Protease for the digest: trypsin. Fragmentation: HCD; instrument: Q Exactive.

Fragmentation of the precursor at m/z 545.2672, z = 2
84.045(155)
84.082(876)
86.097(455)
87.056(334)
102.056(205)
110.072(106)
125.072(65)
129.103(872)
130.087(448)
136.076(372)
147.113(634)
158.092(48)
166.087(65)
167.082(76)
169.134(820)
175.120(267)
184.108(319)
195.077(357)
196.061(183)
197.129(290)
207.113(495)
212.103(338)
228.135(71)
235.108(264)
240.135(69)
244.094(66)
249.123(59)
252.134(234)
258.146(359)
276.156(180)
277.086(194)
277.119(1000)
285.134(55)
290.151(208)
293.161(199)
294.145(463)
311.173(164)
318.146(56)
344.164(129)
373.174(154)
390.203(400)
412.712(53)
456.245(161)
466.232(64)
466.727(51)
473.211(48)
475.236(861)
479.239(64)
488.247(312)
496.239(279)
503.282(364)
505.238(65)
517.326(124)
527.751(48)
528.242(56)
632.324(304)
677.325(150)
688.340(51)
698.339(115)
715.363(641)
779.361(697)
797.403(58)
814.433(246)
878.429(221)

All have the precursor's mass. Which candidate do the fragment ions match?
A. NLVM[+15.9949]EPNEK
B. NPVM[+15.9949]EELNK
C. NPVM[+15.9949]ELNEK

C fits best. Matched b and y fragment ions: 5 for A, 8 for B and 10 for C.

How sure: very high, 99%
Labelled peaks:
* 84.082 = immonium K-NH3
* 129.103 = y1-H2O
* 779.361 = y6
* 715.363 = y6-CH4SO
* 147.113 = y1
* 294.145 = b3-NH3
* 86.097 = immonium L/I
* 130.087 = y1-NH3
* 390.203 = y3
* 503.282 = y4
* 258.146 = y2-H2O
* 195.077 = b2-NH3
* 212.103 = b2
* 87.056 = a1
* 184.108 = a2
* 488.247 = y8++
* 632.324 = y5
* 814.433 = y7-CH4SO
* 878.429 = y7
* 102.056 = immonium E
* 293.161 = b3-H2O
* 276.156 = y2
* 311.173 = b3
* 456.245 = y8-CH4SO++
* 84.045 = immonium E-H2O
* 373.174 = y3-NH3
* 344.164 = int. PVM[+15.9949]
* 479.239 = y8-H2O++
* 473.211 = int. PVM[+15.9949]E